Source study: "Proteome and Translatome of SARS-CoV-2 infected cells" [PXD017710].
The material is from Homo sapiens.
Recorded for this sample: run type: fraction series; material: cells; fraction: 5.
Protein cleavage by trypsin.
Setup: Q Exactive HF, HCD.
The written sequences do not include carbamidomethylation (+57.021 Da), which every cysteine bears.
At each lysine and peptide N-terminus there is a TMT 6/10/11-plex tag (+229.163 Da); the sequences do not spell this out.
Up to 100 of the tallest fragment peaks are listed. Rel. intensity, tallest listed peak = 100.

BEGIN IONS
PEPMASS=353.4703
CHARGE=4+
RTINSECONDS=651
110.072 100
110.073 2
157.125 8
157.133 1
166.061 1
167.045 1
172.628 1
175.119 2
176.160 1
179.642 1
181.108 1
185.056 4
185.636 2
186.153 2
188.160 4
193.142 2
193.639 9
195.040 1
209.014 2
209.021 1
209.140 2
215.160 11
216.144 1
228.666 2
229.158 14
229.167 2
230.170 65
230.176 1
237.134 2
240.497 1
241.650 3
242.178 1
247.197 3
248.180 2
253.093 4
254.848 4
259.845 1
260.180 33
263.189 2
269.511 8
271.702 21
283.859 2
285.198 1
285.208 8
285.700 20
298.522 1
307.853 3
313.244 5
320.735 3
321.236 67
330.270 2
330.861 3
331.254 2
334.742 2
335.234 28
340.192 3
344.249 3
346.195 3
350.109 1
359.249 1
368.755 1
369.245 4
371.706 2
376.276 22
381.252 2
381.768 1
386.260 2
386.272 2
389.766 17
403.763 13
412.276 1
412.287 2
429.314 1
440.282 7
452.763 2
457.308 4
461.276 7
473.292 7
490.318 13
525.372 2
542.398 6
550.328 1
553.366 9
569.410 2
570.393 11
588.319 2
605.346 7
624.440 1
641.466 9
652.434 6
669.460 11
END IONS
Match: RAIVHDNK
Probability: 99%
Could also be: none
Cleavages seen: 7 of 7
Protein match: Filamin-B (FLNB, O75369)
Precursor neutral mass: 1409.852 Da
Residues whose order the peaks leave open: none
What each peak is:
110.07	H immonium
193.64	b1^2
209.14	int. VH-CO
229.16	b2^2
230.17	tag ion
237.13	int. VH
253.09	int. HD
269.51	b5^3
285.70	b3^2
307.85	b6^3
335.23	b4^2
359.25	y1-NH3
371.71	y4^2
376.28	y1
386.27	b1
403.76	b5^2
429.31	a2
440.28	b2-NH3
452.76	b6-NH3^2
457.31	b2
461.28	b6^2
473.29	y2-NH3
490.32	y2
542.40	a3
553.37	b3-NH3
570.39	b3
588.32	y3-NH3
605.35	y3
641.47	a4
652.43	b4-NH3
669.46	b4